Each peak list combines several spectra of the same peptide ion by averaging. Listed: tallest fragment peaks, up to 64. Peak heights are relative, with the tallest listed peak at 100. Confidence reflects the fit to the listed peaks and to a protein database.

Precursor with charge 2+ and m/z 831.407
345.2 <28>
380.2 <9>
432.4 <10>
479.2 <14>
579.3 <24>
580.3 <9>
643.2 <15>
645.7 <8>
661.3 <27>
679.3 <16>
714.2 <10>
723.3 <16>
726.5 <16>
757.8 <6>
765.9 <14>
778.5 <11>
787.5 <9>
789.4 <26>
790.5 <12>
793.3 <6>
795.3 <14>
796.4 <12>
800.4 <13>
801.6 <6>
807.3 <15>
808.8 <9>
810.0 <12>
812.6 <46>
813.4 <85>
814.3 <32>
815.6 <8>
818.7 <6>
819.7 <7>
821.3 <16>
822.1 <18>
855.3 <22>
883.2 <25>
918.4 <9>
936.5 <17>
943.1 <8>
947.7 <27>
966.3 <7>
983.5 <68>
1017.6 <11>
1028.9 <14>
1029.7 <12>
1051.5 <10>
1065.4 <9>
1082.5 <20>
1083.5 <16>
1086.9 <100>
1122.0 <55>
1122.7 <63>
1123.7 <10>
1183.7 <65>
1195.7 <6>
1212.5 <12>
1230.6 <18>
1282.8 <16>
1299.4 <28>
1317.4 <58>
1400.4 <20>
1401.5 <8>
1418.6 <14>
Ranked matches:
#1 SEYVTVQEFFSTPK, 99%
Share of listed intensity explained: 41%
Source protein: Platelet endothelial cell adhesion molecule (Pecam1, Q3SWT0)
Assigned peaks: y3 at 345.2; y4 at 432.4; y5 at 579.3; y6 at 726.5; y7 at 855.3; y8 at 983.5; y9 at 1082.5; y10 at 1183.7; y11 at 1282.8; y12 2+ at 723.3; b3 at 380.2; b4 at 479.2; b6 at 679.3; b7 at 807.3; b8 at 936.5; b10 at 1230.6; b11 at 1317.4; b12 at 1418.6; y8-NH3 at 966.3; b6-H2O at 661.3; b7-H2O at 789.4; b8-H2O at 918.4; b10-H2O at 1212.5; b9-H2O or y9-NH3 at 1065.4; b7-H2O M+1 at 790.5

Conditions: The sample derives from Rattus norvegicus. MS/MS fragmentation: CID. Fragment masses are of low resolution, good to about 0.5 m/z.